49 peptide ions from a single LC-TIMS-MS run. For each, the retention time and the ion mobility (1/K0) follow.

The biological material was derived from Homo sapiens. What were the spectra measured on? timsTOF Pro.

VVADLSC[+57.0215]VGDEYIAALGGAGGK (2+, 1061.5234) RT 85.0 min; 1/K0 = 1.208
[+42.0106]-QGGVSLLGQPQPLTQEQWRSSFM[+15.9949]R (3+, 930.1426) RT 82.1 min; 1/K0 = 1.007
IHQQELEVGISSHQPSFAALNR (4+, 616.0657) RT 54.9 min; 1/K0 = 0.888
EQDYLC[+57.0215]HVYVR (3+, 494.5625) RT 43.7 min; 1/K0 = 0.831
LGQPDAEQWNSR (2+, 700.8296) RT 36.3 min; 1/K0 = 0.962
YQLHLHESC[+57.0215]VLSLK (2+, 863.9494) RT 50.1 min; 1/K0 = 1.127
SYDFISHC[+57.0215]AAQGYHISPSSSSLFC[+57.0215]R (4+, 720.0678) RT 65.3 min; 1/K0 = 0.986
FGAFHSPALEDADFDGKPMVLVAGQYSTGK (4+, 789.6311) RT 76.6 min; 1/K0 = 1.041
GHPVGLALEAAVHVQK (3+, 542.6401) RT 45.2 min; 1/K0 = 0.902
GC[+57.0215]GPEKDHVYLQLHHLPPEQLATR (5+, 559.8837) RT 45.8 min; 1/K0 = 0.878
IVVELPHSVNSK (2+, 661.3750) RT 43.6 min; 1/K0 = 0.987
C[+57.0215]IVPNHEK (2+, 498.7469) RT 15.8 min; 1/K0 = 0.844
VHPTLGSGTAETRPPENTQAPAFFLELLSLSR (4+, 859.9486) RT 97.9 min; 1/K0 = 0.940
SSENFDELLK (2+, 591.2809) RT 55.4 min; 1/K0 = 0.892
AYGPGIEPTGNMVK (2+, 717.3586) RT 46.0 min; 1/K0 = 0.999
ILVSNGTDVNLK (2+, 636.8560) RT 69.2 min; 1/K0 = 0.966
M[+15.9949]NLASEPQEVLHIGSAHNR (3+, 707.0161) RT 47.2 min; 1/K0 = 0.974
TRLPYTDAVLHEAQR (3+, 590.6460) RT 45.7 min; 1/K0 = 0.882
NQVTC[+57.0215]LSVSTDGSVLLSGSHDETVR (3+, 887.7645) RT 62.2 min; 1/K0 = 1.127
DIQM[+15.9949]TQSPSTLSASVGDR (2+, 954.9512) RT 45.3 min; 1/K0 = 1.119
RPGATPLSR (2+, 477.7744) RT 8.0 min; 1/K0 = 0.820
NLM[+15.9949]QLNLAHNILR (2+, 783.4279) RT 58.9 min; 1/K0 = 1.107
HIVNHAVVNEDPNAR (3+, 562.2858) RT 22.9 min; 1/K0 = 0.857
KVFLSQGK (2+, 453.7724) RT 15.2 min; 1/K0 = 0.813
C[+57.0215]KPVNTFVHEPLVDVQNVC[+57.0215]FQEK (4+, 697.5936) RT 63.4 min; 1/K0 = 0.987
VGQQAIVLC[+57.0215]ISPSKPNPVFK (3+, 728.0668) RT 65.6 min; 1/K0 = 0.971
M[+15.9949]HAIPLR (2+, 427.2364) RT 19.9 min; 1/K0 = 0.820
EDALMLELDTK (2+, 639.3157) RT 64.8 min; 1/K0 = 0.949
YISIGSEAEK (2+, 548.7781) RT 34.2 min; 1/K0 = 0.872
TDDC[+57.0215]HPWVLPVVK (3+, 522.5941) RT 61.8 min; 1/K0 = 0.879
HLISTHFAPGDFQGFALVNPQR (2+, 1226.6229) RT 73.4 min; 1/K0 = 1.321
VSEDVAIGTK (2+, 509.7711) RT 30.1 min; 1/K0 = 0.833
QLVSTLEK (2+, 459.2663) RT 32.0 min; 1/K0 = 0.841
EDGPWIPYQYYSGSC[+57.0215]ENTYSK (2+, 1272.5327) RT 70.3 min; 1/K0 = 1.270
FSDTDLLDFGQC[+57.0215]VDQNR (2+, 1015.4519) RT 79.0 min; 1/K0 = 1.172
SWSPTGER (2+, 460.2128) RT 25.0 min; 1/K0 = 0.797
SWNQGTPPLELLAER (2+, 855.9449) RT 77.7 min; 1/K0 = 1.070
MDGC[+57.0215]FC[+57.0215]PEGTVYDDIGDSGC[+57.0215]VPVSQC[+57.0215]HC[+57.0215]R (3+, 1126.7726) RT 64.2 min; 1/K0 = 1.059
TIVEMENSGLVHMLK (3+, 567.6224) RT 65.4 min; 1/K0 = 0.887
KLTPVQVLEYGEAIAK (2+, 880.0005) RT 74.1 min; 1/K0 = 1.120
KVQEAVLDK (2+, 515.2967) RT 18.5 min; 1/K0 = 0.852
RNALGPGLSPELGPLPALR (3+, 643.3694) RT 72.8 min; 1/K0 = 0.941
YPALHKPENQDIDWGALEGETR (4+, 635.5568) RT 57.7 min; 1/K0 = 0.892
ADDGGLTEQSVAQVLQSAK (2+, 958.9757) RT 71.6 min; 1/K0 = 1.192
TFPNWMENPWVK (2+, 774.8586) RT 84.1 min; 1/K0 = 1.027
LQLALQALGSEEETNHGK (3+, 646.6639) RT 56.7 min; 1/K0 = 0.916
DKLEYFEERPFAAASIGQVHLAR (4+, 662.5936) RT 67.6 min; 1/K0 = 0.965
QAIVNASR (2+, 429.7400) RT 17.5 min; 1/K0 = 0.816
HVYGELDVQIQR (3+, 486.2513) RT 45.3 min; 1/K0 = 0.807